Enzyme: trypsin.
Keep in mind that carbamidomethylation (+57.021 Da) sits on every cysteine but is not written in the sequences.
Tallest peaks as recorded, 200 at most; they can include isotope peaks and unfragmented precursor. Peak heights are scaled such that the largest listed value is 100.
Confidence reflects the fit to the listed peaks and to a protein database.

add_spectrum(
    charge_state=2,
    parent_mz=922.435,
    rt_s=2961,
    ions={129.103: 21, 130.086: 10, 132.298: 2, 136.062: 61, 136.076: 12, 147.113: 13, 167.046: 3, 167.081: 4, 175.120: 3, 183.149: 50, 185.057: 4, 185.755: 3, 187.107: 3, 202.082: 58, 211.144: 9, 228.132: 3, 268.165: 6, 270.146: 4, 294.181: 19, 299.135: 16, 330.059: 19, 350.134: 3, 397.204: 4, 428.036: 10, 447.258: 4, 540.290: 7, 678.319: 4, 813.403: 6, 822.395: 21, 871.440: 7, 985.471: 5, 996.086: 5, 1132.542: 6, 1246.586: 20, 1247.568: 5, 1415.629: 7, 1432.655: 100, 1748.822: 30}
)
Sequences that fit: {"SNPLGENFNYREEFK": "very strong, 99%"}
PTMs: none
Monoisotopic mass: 1842.8537 Da
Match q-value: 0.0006
Observed mass: 1842.855 Da
Order not fixed by the main ion series: S1-N2, G5-E6, Y10-E13
Assigned peaks: 147.113 (y1), 294.181 (y2), 871.440 (y6), 985.471 (y7), 1132.542 (y8), 1246.586 (y9), 1432.655 (y11), 202.082 (b2), 299.135 (b3), 129.103 (y1-H2O), 130.086 (y1-NH3), 1415.629 (y11-NH3), 185.057 (b2-NH3), 183.149 (internal PL-CO), 211.144 (internal PL), 268.165 (internal PLG), 136.076 (imm. Y)